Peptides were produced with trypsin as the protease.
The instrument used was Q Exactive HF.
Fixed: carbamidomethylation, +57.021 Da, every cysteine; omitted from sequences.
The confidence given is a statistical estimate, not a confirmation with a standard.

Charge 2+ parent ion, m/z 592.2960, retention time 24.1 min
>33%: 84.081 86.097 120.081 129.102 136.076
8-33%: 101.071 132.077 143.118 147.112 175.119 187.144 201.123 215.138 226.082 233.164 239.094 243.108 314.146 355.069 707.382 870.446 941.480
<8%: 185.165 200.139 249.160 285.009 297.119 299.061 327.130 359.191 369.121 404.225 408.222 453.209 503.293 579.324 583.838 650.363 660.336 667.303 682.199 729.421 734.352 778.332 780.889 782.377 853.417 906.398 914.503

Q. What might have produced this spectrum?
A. {"NQAYGAYQLR": 0.99}

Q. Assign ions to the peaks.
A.
imm L/I: 86.097
imm Q: 101.071
imm Y: 136.076
y1: 175.119
b2-NH3: 226.082
b2: 243.108
b3-NH3: 297.119
b3: 314.146
y4: 579.324
y5: 650.363
y6: 707.382
y7-NH3: 853.417
y7: 870.446
y8: 941.480

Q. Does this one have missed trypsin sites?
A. No, none.

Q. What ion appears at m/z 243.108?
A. m/z 243.108 is assigned as b2, that is, the first 2 residues (NQ), charge 1+.